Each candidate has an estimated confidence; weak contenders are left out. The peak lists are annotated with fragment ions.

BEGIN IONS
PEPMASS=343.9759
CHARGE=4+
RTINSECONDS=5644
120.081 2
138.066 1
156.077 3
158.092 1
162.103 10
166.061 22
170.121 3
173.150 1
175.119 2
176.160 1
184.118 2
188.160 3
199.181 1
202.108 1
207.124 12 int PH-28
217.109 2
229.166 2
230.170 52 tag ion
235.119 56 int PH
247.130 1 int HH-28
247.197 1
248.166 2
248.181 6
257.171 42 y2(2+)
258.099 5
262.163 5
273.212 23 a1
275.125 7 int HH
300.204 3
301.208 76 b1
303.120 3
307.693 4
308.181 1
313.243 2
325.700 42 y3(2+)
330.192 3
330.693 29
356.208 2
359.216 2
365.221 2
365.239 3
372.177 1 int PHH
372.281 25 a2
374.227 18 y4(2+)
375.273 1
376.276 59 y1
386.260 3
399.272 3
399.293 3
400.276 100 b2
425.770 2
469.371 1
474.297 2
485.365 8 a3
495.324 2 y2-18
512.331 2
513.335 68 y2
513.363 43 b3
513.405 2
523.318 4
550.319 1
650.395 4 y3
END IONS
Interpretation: [TMT6plex]-AVLIPHHK[TMT6plex]
Probability correct: 0.99
Alternative assignments: none found
Modifications: a TMT 6/10/11-plex tag on the N-terminus and a TMT 6/10/11-plex tag on K8
Elemental formula: C59[13C]8H111N15[15N]2O13
Error: -0.8 ppm
Matched intensity: 80%
Bond coverage: 7 of 7
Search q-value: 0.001
Order not fixed by the main ion series: none

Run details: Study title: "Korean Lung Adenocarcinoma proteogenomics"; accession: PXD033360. Sample organism: Homo sapiens. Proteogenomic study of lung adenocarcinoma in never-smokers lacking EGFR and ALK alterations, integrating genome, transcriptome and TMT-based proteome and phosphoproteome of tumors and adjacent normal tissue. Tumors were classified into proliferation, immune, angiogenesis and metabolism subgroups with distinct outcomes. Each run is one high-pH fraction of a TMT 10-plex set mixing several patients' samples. The peptides come from proteins digested with trypsin. The mass spectrometer used was Q Exactive, with HCD as the fragmentation method.